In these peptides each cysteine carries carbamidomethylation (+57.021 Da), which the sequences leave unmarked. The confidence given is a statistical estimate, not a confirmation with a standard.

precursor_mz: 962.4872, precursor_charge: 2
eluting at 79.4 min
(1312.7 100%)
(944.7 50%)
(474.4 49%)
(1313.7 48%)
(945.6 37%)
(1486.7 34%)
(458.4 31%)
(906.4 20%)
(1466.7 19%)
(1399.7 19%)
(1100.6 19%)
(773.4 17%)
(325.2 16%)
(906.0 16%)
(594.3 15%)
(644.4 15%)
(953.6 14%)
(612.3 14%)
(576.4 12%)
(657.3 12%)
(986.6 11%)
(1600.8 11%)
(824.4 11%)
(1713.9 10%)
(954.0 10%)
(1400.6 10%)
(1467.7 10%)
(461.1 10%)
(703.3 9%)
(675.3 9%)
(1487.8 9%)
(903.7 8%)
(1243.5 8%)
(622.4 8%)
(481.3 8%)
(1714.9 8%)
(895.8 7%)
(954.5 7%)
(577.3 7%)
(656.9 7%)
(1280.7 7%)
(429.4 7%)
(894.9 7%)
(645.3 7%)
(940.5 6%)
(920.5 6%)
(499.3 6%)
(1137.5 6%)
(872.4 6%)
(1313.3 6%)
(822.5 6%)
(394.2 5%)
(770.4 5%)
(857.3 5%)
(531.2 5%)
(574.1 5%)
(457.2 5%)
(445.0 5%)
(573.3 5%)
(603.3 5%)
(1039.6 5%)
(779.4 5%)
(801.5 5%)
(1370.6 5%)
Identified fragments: 458.4 -> y4, 573.3 -> y5, 594.3 -> b6-H2O, 612.3 -> b6, 644.4 -> y6, 645.3 -> y6 isotope, 657.3 -> y12++, 773.4 -> y7, 824.4 -> b8, 872.4 -> y8, 906.4 -> y17++, 920.5 -> b9-H2O, 953.6 -> parent-H2O++, 986.6 -> y9, 1100.6 -> y10, 1280.7 -> b12, 1312.7 -> y12, 1399.7 -> y13, 1400.6 -> y13 isotope, 1466.7 -> b14, 1467.7 -> b14 isotope, 1486.7 -> y14, 1487.8 -> y14 isotope, 1600.8 -> y15, 1713.9 -> y16, 1714.9 -> y16 isotope
Top hit: IPLNSSPDNNVEADALVR (confidence 0.99)
PTMs: none; Chemical formula: C81H134N24O30; Precursor error: -5.2 ppm; Explained intensity: 50%; Bond coverage: 13 of 17; Observed mass: 1922.960 Da

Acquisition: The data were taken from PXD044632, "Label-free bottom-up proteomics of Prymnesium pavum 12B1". The sample was taken from Prymnesium parvum. Recorded for this sample: strain: 12B1; material: lyophilized cell pellet; extract: tryptic peptides (urea/SDS lysate). Proteolysis was carried out with trypsin. The measurements used Orbitrap Fusion as the mass spectrometer and CID for fragmentation. The fragment scans are low resolution (about ±0.5 m/z).